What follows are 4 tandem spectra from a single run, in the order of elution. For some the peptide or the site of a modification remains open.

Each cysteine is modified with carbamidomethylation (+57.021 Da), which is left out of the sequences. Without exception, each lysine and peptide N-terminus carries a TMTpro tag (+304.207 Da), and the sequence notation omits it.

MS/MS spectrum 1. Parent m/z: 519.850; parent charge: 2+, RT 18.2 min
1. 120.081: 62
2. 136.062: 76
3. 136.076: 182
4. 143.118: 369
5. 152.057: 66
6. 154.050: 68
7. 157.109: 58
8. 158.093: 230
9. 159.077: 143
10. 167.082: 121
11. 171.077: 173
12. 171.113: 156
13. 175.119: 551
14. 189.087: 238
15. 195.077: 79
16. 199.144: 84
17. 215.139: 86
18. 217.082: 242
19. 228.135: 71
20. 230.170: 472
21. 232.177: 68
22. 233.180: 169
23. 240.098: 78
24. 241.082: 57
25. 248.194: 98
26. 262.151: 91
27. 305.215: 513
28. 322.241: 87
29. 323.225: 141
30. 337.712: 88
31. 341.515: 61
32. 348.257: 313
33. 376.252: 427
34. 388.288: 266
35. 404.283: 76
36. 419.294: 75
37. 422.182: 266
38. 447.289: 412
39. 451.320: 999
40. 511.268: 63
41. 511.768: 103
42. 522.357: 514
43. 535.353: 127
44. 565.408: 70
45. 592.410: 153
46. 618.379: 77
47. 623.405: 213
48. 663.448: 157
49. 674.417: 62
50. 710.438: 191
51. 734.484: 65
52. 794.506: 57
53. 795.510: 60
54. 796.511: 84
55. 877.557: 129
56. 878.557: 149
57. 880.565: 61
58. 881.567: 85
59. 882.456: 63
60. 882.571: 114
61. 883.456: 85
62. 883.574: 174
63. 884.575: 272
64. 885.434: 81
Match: not identified

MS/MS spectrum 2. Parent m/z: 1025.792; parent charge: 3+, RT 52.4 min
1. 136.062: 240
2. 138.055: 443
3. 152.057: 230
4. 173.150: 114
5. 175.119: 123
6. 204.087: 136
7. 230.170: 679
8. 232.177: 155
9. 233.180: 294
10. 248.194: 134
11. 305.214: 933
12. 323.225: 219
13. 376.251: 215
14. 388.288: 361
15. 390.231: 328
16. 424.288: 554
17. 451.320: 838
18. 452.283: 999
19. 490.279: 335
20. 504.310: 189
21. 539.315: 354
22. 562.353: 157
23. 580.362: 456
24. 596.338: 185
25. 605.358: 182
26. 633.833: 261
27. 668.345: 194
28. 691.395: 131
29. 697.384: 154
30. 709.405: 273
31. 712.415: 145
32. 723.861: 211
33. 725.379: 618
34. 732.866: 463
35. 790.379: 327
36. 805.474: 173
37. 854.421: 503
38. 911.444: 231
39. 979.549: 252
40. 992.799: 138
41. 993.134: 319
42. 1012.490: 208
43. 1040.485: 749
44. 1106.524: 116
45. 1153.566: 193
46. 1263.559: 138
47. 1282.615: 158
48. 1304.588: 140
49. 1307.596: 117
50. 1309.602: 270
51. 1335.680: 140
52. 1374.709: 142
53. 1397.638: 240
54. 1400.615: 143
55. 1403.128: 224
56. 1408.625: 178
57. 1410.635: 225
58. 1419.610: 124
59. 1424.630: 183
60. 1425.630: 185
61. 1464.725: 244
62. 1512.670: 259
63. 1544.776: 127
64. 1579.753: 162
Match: unidentified

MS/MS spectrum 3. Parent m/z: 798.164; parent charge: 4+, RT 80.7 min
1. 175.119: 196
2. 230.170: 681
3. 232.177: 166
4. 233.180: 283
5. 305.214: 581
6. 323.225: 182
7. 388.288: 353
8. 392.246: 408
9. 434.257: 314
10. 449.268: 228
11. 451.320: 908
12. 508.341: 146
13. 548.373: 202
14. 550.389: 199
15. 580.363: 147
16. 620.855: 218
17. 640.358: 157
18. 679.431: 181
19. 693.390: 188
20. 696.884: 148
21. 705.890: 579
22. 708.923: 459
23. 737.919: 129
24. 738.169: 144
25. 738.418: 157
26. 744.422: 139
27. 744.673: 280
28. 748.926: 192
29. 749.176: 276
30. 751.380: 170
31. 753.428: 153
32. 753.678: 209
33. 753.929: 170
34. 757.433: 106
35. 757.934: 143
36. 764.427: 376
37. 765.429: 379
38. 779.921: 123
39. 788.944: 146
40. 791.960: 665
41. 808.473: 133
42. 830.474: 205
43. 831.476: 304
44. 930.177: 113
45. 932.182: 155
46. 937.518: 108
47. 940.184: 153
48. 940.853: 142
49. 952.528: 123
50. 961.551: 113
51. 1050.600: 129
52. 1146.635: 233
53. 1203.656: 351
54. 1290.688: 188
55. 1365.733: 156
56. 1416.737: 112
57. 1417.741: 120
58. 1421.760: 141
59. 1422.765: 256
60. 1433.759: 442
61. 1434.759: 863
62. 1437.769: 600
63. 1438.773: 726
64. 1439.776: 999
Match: no confident match

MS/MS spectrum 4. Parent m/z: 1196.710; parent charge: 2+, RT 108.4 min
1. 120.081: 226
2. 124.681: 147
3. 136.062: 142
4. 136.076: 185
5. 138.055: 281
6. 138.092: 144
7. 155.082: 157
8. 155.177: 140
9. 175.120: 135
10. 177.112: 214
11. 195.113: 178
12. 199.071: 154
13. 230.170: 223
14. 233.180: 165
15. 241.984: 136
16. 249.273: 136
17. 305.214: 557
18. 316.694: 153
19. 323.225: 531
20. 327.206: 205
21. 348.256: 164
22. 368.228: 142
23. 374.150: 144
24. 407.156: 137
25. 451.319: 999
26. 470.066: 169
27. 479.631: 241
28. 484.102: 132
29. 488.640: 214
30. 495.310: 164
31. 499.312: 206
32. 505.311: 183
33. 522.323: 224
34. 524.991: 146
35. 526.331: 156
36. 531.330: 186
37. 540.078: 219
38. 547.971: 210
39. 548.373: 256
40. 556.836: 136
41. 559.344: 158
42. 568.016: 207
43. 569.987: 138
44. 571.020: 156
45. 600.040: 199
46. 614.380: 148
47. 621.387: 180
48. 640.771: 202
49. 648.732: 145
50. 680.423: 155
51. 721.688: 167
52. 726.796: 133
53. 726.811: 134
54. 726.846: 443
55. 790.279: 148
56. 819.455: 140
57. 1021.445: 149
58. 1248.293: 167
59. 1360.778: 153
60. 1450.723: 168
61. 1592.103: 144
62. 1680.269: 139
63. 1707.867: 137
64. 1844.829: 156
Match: no reliable match

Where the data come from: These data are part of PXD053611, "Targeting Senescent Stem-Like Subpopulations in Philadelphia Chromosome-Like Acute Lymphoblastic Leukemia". The biological material was derived from Mus musculus. Sample details: run type: fraction series; material: leukemia cells from xenograft; health: CRLF2-rearranged Ph-like B-cell acute lymphoblastic leukemia; treatment: ruxolitinib in vivo; extract: TiO2 phosphopeptide enrichment; mixed channels: ruxolitinib 0, 3, 7, 28, 56 days in two xenograft models; fraction: 15. Protein digestion was performed with trypsin. These are HCD spectra acquired on Q Exactive HF.